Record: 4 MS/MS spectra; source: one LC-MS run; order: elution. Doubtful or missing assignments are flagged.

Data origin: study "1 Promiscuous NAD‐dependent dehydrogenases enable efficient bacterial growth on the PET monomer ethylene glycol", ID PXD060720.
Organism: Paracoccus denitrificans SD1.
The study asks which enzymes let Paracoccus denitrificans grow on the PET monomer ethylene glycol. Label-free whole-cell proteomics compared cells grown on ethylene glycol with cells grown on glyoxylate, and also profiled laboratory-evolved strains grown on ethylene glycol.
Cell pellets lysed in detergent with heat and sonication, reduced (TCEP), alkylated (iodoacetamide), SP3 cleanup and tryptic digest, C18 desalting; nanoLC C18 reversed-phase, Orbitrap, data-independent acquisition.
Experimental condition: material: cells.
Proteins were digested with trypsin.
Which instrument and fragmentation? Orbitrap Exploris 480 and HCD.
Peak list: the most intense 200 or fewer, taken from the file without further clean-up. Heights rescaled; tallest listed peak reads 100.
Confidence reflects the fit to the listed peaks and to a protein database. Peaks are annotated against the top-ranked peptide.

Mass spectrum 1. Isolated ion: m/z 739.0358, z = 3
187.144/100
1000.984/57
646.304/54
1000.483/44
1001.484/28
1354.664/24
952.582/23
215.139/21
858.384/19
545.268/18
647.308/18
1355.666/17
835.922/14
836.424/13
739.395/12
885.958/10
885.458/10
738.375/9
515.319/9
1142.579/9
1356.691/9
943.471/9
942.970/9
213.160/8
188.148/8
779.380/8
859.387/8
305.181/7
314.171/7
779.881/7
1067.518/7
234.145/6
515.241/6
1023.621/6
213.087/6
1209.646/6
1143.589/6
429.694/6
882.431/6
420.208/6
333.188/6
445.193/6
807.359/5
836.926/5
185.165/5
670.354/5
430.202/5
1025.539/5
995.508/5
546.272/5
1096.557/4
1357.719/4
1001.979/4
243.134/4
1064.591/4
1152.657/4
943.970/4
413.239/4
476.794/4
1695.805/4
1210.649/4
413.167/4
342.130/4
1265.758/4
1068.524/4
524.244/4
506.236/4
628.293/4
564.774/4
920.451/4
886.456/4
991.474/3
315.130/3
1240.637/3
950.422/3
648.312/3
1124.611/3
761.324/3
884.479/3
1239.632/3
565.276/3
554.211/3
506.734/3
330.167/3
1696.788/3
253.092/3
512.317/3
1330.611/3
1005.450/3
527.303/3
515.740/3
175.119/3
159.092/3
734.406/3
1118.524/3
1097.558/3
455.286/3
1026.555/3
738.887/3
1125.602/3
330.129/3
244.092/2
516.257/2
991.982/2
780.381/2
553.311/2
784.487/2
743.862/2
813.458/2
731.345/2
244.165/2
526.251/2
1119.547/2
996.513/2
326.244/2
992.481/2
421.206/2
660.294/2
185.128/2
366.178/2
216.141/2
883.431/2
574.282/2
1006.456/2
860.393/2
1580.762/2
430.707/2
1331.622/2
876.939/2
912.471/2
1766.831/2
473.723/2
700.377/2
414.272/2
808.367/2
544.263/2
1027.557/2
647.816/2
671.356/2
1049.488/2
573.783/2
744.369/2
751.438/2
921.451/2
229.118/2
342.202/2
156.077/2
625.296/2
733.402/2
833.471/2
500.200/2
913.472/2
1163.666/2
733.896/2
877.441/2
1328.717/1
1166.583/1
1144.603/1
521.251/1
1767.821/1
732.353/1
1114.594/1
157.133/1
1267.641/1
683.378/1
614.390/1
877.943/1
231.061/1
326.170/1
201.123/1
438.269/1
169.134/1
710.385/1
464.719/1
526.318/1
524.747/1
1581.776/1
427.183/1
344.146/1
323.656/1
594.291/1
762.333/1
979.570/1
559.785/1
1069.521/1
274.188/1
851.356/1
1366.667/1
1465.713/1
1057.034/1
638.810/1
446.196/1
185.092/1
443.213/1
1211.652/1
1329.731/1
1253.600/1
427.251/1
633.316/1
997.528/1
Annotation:
234.145,y2
305.181,y3
420.208,y4
646.304,y6
323.656,y6++
761.324,y7
858.384,y8
429.694,y8++
1005.450,y9
1330.611,y12
743.862,y13++
779.380,y14++
835.922,y15++
885.458,y16++
942.970,y17++
1000.483,y18++
1057.034,y19++
215.139,b2
330.167,b3
445.193,b4
544.263,b5
884.479,b8
1096.557,b10
1209.646,b11
628.293,y6-H2O
876.939,y16-NH3++
991.474,y18-H2O++
427.183,b4-H2O
526.251,b5-H2O
670.354,b12-NH3++
187.144,a2
157.133,int(LA-CO)
185.092,int(PD-CO)
185.128,int(LA)
185.165,int(VL-CO)
201.123,int(ID-CO)
213.087,int(PD)
213.160,int(VL)
229.118,int(ID)
231.061,int(DD)
326.170,int(PDL)
330.129,int(DDV)
342.130,int(DPE)
344.146,int(IDD)
413.167,int(PEDA)
443.213,int(IDDV)
500.200,int(PEDAS)
554.211,int(PDPED)
188.148,a2 isotope
216.141,b2 isotope
446.196,b4 isotope
545.268,b5 isotope
546.272,b5 2nd isotope
647.308,y6 isotope
648.312,y6 2nd isotope
744.369,y13++ isotope
762.333,y7 isotope
779.881,y14++ isotope
780.381,y14++ 2nd isotope
836.424,y15++ isotope
836.926,y15++ 2nd isotope
859.387,y8 isotope
860.393,y8 2nd isotope
877.441,y16-NH3++ isotope
877.943,y16-NH3++ 2nd isotope
885.958,y16++ isotope
886.456,y16++ 2nd isotope
943.471,y17++ isotope
943.970,y17++ 2nd isotope
991.982,y18-H2O++ isotope
992.481,y18-H2O++ 2nd isotope
1000.984,y18++ isotope
1001.484,y18++ 2nd isotope
1001.979,y18++ 3rd isotope
1006.456,y9 isotope
1097.558,b10 isotope
1210.649,b11 isotope
1211.652,b11 2nd isotope
1331.622,y12 isotope
Proposed peptide: TIDDVLARPDLFPDPEDASK with an M+1 precursor
Match probability: 99%
Theoretical neutral mass: 2213.0852 Da
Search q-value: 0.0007

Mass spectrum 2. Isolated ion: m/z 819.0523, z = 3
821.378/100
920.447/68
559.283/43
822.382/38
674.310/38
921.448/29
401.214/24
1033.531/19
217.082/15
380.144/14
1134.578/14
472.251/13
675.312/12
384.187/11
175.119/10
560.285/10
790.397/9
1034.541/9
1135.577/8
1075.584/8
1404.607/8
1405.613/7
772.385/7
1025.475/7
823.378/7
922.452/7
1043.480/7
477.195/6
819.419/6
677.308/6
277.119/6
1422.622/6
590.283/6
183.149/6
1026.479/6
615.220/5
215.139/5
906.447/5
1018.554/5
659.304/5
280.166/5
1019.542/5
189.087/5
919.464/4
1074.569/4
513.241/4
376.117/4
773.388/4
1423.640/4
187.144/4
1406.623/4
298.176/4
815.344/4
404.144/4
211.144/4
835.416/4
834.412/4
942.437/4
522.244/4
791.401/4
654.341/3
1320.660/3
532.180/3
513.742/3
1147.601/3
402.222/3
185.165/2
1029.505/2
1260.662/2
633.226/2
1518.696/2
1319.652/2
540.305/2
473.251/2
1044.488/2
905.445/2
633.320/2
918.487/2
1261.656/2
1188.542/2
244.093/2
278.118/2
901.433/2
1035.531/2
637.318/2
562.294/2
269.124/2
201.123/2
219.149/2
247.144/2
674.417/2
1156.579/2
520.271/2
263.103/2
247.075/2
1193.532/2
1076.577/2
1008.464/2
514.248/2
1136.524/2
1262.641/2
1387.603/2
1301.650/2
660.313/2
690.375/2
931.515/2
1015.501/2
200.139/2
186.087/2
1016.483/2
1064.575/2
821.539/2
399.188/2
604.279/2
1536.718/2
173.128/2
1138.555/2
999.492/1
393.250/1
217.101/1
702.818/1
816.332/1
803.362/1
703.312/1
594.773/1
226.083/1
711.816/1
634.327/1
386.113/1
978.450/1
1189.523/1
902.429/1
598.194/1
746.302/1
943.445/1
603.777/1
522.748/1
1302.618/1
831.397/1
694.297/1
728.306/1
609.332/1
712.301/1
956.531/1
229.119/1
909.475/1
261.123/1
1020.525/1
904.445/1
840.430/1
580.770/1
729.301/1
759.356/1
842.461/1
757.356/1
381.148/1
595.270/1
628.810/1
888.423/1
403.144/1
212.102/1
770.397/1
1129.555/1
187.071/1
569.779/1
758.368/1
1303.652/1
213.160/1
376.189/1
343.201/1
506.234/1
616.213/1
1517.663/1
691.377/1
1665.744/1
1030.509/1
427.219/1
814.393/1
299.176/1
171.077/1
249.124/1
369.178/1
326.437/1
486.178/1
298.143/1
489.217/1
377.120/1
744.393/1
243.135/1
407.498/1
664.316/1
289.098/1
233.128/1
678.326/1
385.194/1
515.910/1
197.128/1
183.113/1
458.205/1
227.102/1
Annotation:
175.119,y1
401.214,y3
472.251,y4
559.283,y5
674.310,y6
821.378,y7
920.447,y8
1033.531,y9
1134.578,y10
1262.641,y11
1319.652,y12
1536.718,y14
1665.744,y15
217.082,b2
380.144,b3
477.195,b4
590.283,b5
677.308,b6
790.397,b7
1422.622,b13
384.187,y3-NH3
803.362,y7-H2O
1301.650,y12-H2O
1029.505,y19-H2O++
659.304,b6-H2O
772.385,b7-H2O
901.433,b8-H2O
1404.607,b13-H2O
189.087,a2
173.128,int(LS-CO)
183.113,int(LS-H2O)
183.149,int(PL-CO)
185.165,int(LV-CO)
186.087,int(GQ)
187.144,int(TL-CO)
197.128,int(TL-H2O)
201.123,int(LS)
211.144,int(PL)
213.160,int(LV)
215.139,int(TL)
219.149,int(VF-CO)
226.083,int(EN-H2O)
227.102,int(PE)
233.128,int(YP-CO)
243.135,int(IE)
244.093,int(EN)
247.144,int(VF)
261.123,int(YP)
263.103,int(FD)
280.166,int(PLS-H2O)
289.098,int(CGQ)
298.176,int(PLS)
540.305,int(PLSIE)
654.341,int(PLSIEN)
381.148,b3 isotope
385.194,y3-NH3 isotope
473.251,y4 isotope
560.285,y5 isotope
660.313,b6-H2O isotope
675.312,y6 isotope
773.388,b7-H2O isotope
791.401,b7 isotope
822.382,y7 isotope
823.378,y7 2nd isotope
902.429,b8-H2O isotope
921.448,y8 isotope
922.452,y8 2nd isotope
1034.541,y9 isotope
1135.577,y10 isotope
1405.613,b13-H2O isotope
1406.623,b13-H2O 2nd isotope
Proposed peptide: TDYPLSIENCGQTLVFDSAPER
Match probability: 90%

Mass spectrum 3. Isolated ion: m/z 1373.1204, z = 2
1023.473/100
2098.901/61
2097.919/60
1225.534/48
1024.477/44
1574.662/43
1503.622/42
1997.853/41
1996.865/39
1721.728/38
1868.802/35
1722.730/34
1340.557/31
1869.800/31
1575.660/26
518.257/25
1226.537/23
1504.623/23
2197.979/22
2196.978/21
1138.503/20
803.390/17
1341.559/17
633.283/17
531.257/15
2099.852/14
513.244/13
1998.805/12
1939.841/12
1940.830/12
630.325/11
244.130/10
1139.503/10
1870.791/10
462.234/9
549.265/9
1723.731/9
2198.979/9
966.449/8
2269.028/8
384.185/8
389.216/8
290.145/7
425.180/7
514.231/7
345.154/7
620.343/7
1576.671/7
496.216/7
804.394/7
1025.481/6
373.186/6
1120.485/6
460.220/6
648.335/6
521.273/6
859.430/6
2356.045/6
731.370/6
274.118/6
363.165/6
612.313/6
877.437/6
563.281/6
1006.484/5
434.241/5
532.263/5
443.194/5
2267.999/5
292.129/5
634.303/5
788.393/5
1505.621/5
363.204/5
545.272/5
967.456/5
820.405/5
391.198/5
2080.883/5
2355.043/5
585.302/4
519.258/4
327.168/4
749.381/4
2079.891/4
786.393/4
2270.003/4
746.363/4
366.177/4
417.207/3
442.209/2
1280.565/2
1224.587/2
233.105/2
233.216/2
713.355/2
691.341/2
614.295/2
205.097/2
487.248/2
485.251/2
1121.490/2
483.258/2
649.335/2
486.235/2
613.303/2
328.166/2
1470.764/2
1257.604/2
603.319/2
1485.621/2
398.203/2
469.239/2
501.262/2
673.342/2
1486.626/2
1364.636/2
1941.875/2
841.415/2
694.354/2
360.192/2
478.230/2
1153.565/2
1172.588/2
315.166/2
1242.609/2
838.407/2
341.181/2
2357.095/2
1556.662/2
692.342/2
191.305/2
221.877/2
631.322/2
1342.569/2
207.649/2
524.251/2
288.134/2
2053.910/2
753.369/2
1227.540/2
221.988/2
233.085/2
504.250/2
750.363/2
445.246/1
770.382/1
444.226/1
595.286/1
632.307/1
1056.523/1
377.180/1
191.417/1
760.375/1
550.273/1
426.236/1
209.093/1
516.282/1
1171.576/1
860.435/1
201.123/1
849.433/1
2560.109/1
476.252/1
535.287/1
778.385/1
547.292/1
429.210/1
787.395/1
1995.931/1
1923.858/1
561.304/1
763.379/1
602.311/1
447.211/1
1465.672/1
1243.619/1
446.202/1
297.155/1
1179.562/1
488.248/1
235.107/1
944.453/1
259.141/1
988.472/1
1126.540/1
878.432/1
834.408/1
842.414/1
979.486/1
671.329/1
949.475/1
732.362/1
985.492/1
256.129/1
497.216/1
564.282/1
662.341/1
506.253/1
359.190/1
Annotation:
290.145,y2
389.216,y3
518.257,y4
633.283,y5
746.363,y6
803.390,y7
966.449,y8
1023.473,y9
1138.503,y10
1225.534,y11
1340.557,y12
1503.622,y13
1574.662,y14
1721.728,y15
1868.802,y16
1939.841,y17
1996.865,y18
2097.919,y19
2196.978,y20
2267.999,y21
2355.043,y22
244.130,b3
391.198,b4
478.230,b5
549.265,b6
648.335,b7
749.381,b8
877.437,b10
1171.576,b12
1242.609,b13
1120.485,y10-H2O
1485.621,y13-H2O
1556.662,y14-H2O
2079.891,y19-H2O
373.186,b4-H2O
460.220,b5-H2O
531.257,b6-H2O
630.325,b7-H2O
731.370,b8-H2O
788.393,b9-H2O
859.430,b10-H2O
1153.565,b12-H2O
363.204,a4
521.273,a6
620.343,a7
201.123,int(VT)
205.097,int(GF)
235.107,int(FS)
274.118,int(GFS-H2O)
292.129,int(GFS)
359.190,int(SAVT)
363.165,int(GFSA)
377.180,int(TGAF)
519.258,y4 isotope
532.263,b6-H2O isotope
550.273,b6 isotope
649.335,b7 isotope
804.394,y7 isotope
860.435,b10-H2O isotope
878.432,b10 isotope
967.456,y8 isotope
1024.477,y9 isotope
1025.481,y9 2nd isotope
1121.490,y10-H2O isotope
1139.503,y10 isotope
1172.588,b12 isotope
1226.537,y11 isotope
1227.540,y11 2nd isotope
1243.619,b13 isotope
1341.559,y12 isotope
1342.569,y12 2nd isotope
1486.626,y13-H2O isotope
1504.623,y13 isotope
1505.621,y13 2nd isotope
1575.660,y14 isotope
1576.671,y14 2nd isotope
1722.730,y15 isotope
1723.731,y15 2nd isotope
1869.800,y16 isotope
1870.791,y16 2nd isotope
1940.830,y17 isotope
1997.853,y18 isotope
2080.883,y19-H2O isotope
2197.979,y20 isotope
2198.979,y20 2nd isotope
2356.045,y22 isotope
Proposed peptide: SVGFSAVTGAFFAYDSN(+0.98)GYGIDEVDR
Match probability: 99%
Theoretical neutral mass: 2744.2242 Da
Error: +0.7 ppm
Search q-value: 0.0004

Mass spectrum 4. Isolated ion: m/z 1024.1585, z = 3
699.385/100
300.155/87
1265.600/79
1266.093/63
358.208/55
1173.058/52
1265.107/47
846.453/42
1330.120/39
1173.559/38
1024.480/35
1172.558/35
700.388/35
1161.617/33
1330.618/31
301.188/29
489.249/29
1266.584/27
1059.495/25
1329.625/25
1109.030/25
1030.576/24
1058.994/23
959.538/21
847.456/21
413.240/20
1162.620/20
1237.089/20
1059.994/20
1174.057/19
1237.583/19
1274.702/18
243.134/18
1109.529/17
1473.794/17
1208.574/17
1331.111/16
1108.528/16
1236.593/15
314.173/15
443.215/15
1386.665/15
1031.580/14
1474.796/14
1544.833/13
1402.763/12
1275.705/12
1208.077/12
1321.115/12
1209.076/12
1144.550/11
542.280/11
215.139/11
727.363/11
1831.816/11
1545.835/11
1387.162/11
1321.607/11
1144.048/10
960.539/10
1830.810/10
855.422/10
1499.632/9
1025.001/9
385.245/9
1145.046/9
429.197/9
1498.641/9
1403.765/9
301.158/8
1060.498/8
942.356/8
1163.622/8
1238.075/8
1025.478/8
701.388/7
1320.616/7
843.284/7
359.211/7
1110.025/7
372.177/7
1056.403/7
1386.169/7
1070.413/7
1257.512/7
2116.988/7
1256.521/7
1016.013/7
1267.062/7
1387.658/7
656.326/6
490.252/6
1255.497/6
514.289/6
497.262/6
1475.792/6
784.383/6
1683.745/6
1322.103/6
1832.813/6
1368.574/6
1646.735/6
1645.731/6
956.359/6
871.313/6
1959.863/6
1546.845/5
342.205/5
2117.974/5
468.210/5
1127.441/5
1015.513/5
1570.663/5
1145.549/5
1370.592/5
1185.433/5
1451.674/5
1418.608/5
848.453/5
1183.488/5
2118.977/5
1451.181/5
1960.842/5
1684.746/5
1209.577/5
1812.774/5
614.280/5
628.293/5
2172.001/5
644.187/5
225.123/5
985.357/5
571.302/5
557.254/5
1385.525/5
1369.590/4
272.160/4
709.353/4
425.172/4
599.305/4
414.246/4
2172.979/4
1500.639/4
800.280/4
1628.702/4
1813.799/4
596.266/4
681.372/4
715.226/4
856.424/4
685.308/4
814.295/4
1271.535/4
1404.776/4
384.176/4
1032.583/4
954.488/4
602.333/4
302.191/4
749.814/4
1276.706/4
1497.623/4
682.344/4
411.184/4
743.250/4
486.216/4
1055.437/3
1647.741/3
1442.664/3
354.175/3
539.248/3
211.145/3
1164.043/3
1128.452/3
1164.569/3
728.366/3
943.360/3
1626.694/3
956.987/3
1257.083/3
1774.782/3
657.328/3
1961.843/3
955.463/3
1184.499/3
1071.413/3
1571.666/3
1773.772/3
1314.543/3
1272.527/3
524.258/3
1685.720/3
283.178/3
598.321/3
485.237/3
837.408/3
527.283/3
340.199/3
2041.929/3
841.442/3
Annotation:
301.188,y3
358.208,y4
489.249,y5
602.333,y6
699.385,y7
846.453,y8
959.538,y9
1030.576,y10
1161.617,y11
1274.702,y12
1402.763,y13
1473.794,y14
1544.833,y15
2116.988,y21
1058.994,y21++
1108.528,y22++
1144.048,y23++
1172.558,y24++
1208.077,y25++
1236.593,y26++
1265.107,y27++
1329.625,y28++
1386.169,y29++
300.155,b3
413.240,b4
542.280,b5
599.305,b6
656.326,b7
727.363,b8
784.383,b9
855.422,b10
954.488,b11
283.178,y3-H2O
340.199,y4-H2O
1164.043,y24-NH3++
1320.616,y28-H2O++
709.353,b8-H2O
837.408,b10-H2O
272.160,a3
385.245,a4
514.289,a5
211.145,int(PL)
215.139,int(EL-CO)
225.123,int(EL-H2O)
243.134,int(EL)
314.173,int(AEL)
372.177,int(ELE)
429.197,int(ELEG)
443.215,int(AELE)
301.158,b3 isotope
302.191,y3 isotope
359.211,y4 isotope
414.246,b4 isotope
490.252,y5 isotope
657.328,b7 isotope
700.388,y7 isotope
701.388,y7 2nd isotope
728.366,b8 isotope
847.456,y8 isotope
848.453,y8 2nd isotope
856.424,b10 isotope
960.539,y9 isotope
1031.580,y10 isotope
1032.583,y10 2nd isotope
1059.495,y21++ isotope
1059.994,y21++ 2nd isotope
1060.498,y21++ 3rd isotope
1109.030,y22++ isotope
1109.529,y22++ 2nd isotope
1110.025,y22++ 3rd isotope
1144.550,y23++ isotope
1145.046,y23++ 2nd isotope
1145.549,y23++ 3rd isotope
1162.620,y11 isotope
1163.622,y11 2nd isotope
1173.058,y24++ isotope
1173.559,y24++ 2nd isotope
1174.057,y24++ 3rd isotope
1208.574,y25++ isotope
1209.076,y25++ 2nd isotope
1209.577,y25++ 3rd isotope
1237.089,y26++ isotope
1237.583,y26++ 2nd isotope
1238.075,y26++ 3rd isotope
1265.600,y27++ isotope
1266.093,y27++ 2nd isotope
1266.584,y27++ 3rd isotope
1275.705,y12 isotope
1276.706,y12 2nd isotope
1321.115,y28-H2O++ isotope
1321.607,y28-H2O++ 2nd isotope
1322.103,y28-H2O++ 3rd isotope
1330.120,y28++ isotope
1330.618,y28++ 2nd isotope
1331.111,y28++ 3rd isotope
1386.665,y29++ isotope
1387.162,y29++ 2nd isotope
1387.658,y29++ 3rd isotope
1403.765,y13 isotope
1404.776,y13 2nd isotope
1474.796,y14 isotope
1475.792,y14 2nd isotope
1545.835,y15 isotope
1546.845,y15 2nd isotope
2117.974,y21 isotope
2118.977,y21 2nd isotope
Proposed peptide: VAELEGGAGAVCCS[-18.0106]SGH[+15.9949]AAQIMALFPLMGPGK
Match probability: 40%